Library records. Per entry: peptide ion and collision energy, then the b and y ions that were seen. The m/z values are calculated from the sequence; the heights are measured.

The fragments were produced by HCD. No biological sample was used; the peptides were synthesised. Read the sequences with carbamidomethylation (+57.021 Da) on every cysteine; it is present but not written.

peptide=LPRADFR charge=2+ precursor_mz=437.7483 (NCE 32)
175.12 10 y1
211.14 1 b2
322.19 100 y2
332.68 1 y5 2+
367.25 3 b3
381.21 5 y6 2+
508.25 4 y4
553.31 74 b5
700.38 2 b6

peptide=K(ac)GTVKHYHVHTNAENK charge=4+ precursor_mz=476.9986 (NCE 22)
147.11 10 y1
228.13 7 b2
261.16 64 y2
338.67 41 y6 2+
347.21 18 b6 2+
390.20 5 y3
404.86 23 y10 3+
410.56 35 b10 3+
428.25 4 b4
428.74 6 b7 2+
444.24 24 b11 3+
450.55 87 y11 3+
456.73 13 y8 2+
461.24 18 y4
482.25 22 b12 3+
493.25 5 y12 3+
497.27 17 b8 2+
505.93 22 b13 3+
525.26 27 y9 2+
526.27 6 y13 3+
546.80 6 b9 2+
548.95 100 b14 3+
556.35 8 b5
559.95 39 y14 3+
575.28 20 y5
578.96 76 y15 3+
586.96 29 b15 3+
606.79 36 y10 2+
615.33 66 b10 2+
676.33 23 y6
758.39 6 b13 2+
822.92 16 b14 2+

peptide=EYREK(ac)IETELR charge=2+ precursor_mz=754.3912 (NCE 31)
175.12 22 y1
288.20 54 y2
293.11 1 b2
417.25 2 y3
449.21 4 b3
518.29 15 y4
578.26 2 b4
608.34 4 y9 2+
610.79 2 b9 2+
647.34 13 y5
689.87 100 y10 2+
748.36 4 b5
760.42 12 y6
861.45 5 b6
930.53 10 y7
990.49 16 b7
1059.57 12 y8
1091.54 10 b8
1220.58 46 b9
1333.66 10 b10

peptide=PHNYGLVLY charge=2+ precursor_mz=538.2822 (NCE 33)
182.08 52 y1
235.12 20 b2
285.13 2 b5 2+
295.17 37 y2
341.67 4 b6 2+
349.16 14 b3
391.20 1 b7 2+
512.23 10 b4
569.25 24 b5
682.33 100 b6
781.40 84 b7
894.48 11 b8

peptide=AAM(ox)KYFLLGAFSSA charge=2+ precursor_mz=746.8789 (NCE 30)
143.08 14 b2
177.09 88 y2
264.12 67 y3
290.12 26 b3
411.19 25 y4
418.21 19 b4
506.27 49 b9 2+
539.25 18 y6
541.79 37 b10 2+
581.28 23 b5
652.33 17 y7
728.34 31 b6
841.43 55 b7
954.51 83 b8
1011.53 47 b9
1082.57 100 b10
1229.64 24 b11

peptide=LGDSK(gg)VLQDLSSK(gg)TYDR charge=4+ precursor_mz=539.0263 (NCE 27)
171.11 21 b2
175.12 22 y1
286.14 11 b3
290.15 15 y2
308.16 4 b5 2+
357.69 10 b6 2+
373.17 4 b4
398.70 10 y5 2+
414.23 11 b7 2+
442.22 18 y6 2+
442.88 5 y10 3+
453.21 45 y3
478.26 8 b8 2+
480.58 8 y11 3+
485.73 41 y7 2+
535.78 9 b9 2+
542.28 22 y8 2+
554.26 79 y4
594.31 5 y13 3+
599.79 44 y9 2+
615.31 26 b5
623.32 11 y14 3+
635.84 5 b11 2+
661.66 21 y15 3+
663.82 52 y10 2+
680.67 53 y16 3+
714.38 100 b6
720.36 50 y11 2+
769.89 17 y12 2+
796.39 22 y5
827.46 23 b7
883.43 39 y6
955.52 5 b8
970.46 51 y7
1070.55 7 b9
1083.54 13 y8
1198.57 13 y9

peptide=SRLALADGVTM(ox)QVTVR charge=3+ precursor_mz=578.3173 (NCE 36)
175.12 28 y1
274.19 9 y2
357.22 3 b3
375.24 36 y3
428.26 14 b4
474.30 34 y4
492.78 3 b10 2+
541.35 23 b5
602.36 53 y5
612.38 14 b6
727.41 49 b7
749.40 19 y6
784.43 100 b8
850.45 29 y7
883.50 26 b9
984.55 3 b10

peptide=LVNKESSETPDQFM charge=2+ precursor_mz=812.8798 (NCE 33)
150.06 52 y1
213.16 41 b2
297.13 100 y2
327.20 19 b3
425.19 18 y3
455.30 19 b4
494.75 6 b9 2+
540.21 4 y4
584.34 38 b5
600.79 5 b11 2+
637.27 79 y5
664.82 6 b12 2+
671.37 23 b6
738.31 32 y6
887.45 28 b8
988.49 84 b9
1200.57 23 b11
1328.63 21 b12
1412.60 9 y12

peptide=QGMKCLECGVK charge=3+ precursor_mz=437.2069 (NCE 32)
147.11 99 y1
186.09 3 b2
223.12 1 b4 2+
232.12 4 y4 2+
246.18 24 y2
303.20 39 y3
317.13 32 b3
424.19 5 b7 2+
433.20 4 y7 2+
445.22 19 b4
463.23 100 y4
497.25 21 y8 2+
562.77 4 y9 2+
591.28 9 y10 2+
592.28 76 y5
605.25 2 b5
705.36 34 y6
847.38 5 b7
865.39 27 y7
993.49 5 y8

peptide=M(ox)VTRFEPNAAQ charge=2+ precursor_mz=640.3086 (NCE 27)
147.08 100 y1
218.11 37 y2
247.11 4 b2
289.15 5 y3
390.69 2 b6 2+
439.22 6 b7 2+
496.24 46 b8 2+
500.25 25 y5
504.26 2 b4
531.76 58 b9 2+
567.27 9 b10 2+
651.33 4 b5
780.37 52 b6
877.42 2 b7
991.47 15 b8
1033.51 5 y9
1062.50 35 b9
1132.57 6 y10
1133.54 66 b10

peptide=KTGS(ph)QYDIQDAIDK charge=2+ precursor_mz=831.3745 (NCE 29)
147.11 53 y1
230.15 26 b2
262.14 100 y2
375.22 25 y3
446.26 56 y4
561.29 20 y5
608.75 16 b10 2+
689.35 25 y6
802.43 42 y7
860.32 22 b7
917.46 25 y8
973.40 21 b8
1080.52 35 y9
1208.58 22 y10
1216.49 17 b10
1287.53 23 b11
1400.61 22 b12

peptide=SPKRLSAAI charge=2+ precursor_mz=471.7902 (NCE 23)
132.10 10 y1
185.09 5 b2
203.14 9 y2
274.18 2 y3
335.21 3 b6 2+
370.72 19 b7 2+
379.75 20 y7 2+
406.24 100 b8 2+
428.27 15 y8 2+
469.29 3 b4
582.37 4 b5
630.39 5 y6
669.40 5 b6
740.44 10 b7
758.49 8 y7
811.48 17 b8